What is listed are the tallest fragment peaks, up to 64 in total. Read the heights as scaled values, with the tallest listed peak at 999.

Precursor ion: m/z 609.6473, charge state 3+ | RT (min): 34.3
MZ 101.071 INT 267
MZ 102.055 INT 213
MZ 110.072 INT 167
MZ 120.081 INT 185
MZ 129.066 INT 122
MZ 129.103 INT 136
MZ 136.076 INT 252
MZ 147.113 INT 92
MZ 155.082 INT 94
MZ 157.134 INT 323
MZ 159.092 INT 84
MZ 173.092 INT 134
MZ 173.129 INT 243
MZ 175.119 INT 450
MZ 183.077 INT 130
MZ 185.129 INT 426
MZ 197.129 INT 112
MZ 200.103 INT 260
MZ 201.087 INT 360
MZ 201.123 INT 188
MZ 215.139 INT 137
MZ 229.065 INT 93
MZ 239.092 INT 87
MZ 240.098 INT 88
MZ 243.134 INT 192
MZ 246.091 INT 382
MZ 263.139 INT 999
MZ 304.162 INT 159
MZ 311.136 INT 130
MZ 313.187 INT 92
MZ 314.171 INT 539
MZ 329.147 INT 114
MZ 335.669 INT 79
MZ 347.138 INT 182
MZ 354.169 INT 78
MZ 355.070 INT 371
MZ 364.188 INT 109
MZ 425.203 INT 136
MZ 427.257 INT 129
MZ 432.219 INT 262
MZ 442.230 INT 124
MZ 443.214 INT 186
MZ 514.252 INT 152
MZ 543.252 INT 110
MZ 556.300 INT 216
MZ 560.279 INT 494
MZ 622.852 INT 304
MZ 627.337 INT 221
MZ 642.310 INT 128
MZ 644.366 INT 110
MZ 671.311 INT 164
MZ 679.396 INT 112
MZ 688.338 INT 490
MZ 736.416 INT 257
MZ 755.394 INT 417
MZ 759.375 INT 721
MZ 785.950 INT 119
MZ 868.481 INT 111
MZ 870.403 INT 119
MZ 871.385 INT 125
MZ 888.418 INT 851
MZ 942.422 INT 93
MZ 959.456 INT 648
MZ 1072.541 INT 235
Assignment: IAELEAQLAEAQQQER (firm)
Modified residues: none; Molecular formula: C76H127N23O29; Monoisotopic mass: 1825.9170 Da; Error: +1.7 ppm; Share of listed intensity explained: 64%; Measured neutral mass: 1825.920 Da
Peaks accounted for: 175.119 (y1); 304.162 (y2); 432.219 (y3); 560.279 (y4); 688.338 (y5); 759.375 (y6); 888.418 (y7); 959.456 (y8); 1072.541 (y9); 185.129 (b2); 314.171 (b3); 427.257 (b4); 556.300 (b5); 627.337 (b6); 755.394 (b7); 868.481 (b8); 543.252 (y4-NH3); 671.311 (y5-NH3); 335.669 (y5-H2O++); 870.403 (y7-H2O); 871.385 (y7-NH3); 942.422 (y8-NH3); 157.134 (a2); 173.092 (int AE-CO); 183.077 (int AE-H2O); 200.103 (int AQ); 201.087 (int AE); 215.139 (int EL-CO); 243.134 (int EL); 311.136 (int EAQ-H2O); 313.187 (int AQL); 329.147 (int EAQ); 442.230 (int LEAQ); 443.214 (int AELE); 101.071 (imm Q); 102.055 (imm E)

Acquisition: The proteins were cleaved with trypsin. The data come from Q Exactive.